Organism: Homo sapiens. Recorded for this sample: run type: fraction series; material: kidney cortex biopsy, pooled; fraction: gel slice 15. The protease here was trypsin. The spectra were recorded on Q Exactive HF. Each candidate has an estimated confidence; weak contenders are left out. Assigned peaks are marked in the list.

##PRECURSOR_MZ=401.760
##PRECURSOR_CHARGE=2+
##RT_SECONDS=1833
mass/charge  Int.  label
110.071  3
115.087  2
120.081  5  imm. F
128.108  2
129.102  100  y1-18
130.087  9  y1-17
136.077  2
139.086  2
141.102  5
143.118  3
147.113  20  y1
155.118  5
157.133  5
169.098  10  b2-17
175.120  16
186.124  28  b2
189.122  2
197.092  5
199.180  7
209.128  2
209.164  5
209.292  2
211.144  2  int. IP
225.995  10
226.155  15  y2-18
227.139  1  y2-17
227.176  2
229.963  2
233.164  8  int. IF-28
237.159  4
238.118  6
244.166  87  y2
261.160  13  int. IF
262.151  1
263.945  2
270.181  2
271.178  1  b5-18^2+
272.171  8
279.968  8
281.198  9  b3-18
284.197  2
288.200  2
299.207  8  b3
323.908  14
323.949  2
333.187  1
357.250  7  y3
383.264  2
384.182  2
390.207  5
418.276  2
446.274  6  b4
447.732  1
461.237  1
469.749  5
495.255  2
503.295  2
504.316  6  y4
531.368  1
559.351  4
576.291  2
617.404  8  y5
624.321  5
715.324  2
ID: GKIFIPK
Match confidence: probable
Formula: C40H67N9O8; Neutral mass: 801.505 Da